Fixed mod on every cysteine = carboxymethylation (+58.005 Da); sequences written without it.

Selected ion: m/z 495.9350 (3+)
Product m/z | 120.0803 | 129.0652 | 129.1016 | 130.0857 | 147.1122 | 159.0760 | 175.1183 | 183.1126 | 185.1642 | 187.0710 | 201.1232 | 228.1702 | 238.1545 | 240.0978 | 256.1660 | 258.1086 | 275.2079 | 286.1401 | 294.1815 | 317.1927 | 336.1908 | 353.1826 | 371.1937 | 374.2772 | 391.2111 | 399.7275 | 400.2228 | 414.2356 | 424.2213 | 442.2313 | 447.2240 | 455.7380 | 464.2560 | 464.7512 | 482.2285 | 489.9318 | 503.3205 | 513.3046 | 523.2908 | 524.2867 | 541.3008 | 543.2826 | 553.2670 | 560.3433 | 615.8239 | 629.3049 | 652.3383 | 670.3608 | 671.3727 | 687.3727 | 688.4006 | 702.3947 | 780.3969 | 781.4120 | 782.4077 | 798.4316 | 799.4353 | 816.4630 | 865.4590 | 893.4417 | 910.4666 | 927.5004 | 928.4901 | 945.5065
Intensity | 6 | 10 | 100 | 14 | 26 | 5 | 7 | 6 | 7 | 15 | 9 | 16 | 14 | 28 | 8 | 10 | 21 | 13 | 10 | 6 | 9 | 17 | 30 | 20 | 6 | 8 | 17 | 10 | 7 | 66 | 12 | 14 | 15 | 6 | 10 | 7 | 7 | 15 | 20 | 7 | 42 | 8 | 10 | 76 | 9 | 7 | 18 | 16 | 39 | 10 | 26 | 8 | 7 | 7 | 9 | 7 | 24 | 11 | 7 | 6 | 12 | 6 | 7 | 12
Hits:
* [Formyl]-VKDAVEQQGEVKK | 90%
Molecular formula: C63H108N18O23
Monoisotopic mass: 1484.7835 Da
Precursor mass error: -0.2 ppm
Bonds covered: 11 of 12
Protein match: Cell growth-regulating nucleolar protein (LYAR, Q9NX58)
Neutral mass: 1484.783 Da
Interpreted peaks: y1 (147.1122), y2 (275.2079), y3 (374.2772), y4 (503.3205), y5 (560.3433), y6 (688.4006), y7 (816.4630), y8 (945.5065), y11++ (615.8239), b2 (256.1660), b3 (371.1937), b4 (442.2313), b5 (541.3008), y1-H2O (129.1016), y1-NH3 (130.0857), y6-NH3 (671.3727), y6-NH3++ (336.1908), y7-NH3 (799.4353), y7-H2O++ (399.7275), y7-NH3++ (400.2228), y8-H2O (927.5004), y8-H2O++ (464.2560), b2-H2O (238.1545), b3-H2O (353.1826), b4-H2O (424.2213), b5-H2O (523.2908), b6-H2O (652.3383), b7-H2O (780.3969), a2 (228.1702), a4 (414.2356), a5 (513.3046), parent-H2O+++ (489.9318), int. DA-CO (159.0760), int. DA (187.0710), int. EQ-H2O (240.0978), int. EQ (258.1086), int. DAV (286.1401)

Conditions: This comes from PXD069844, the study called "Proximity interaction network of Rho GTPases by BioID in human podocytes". The sample is from Homo sapiens. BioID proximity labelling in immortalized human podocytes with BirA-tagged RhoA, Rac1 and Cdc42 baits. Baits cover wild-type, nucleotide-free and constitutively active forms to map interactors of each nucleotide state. The sample: material: immortalized podocytes, streptavidin pulldown; treatment: BioID bait Rac1; genotype: nucleotide-free mutant. The protease used was trypsin. Measurements were performed with Orbitrap Fusion as the instrument.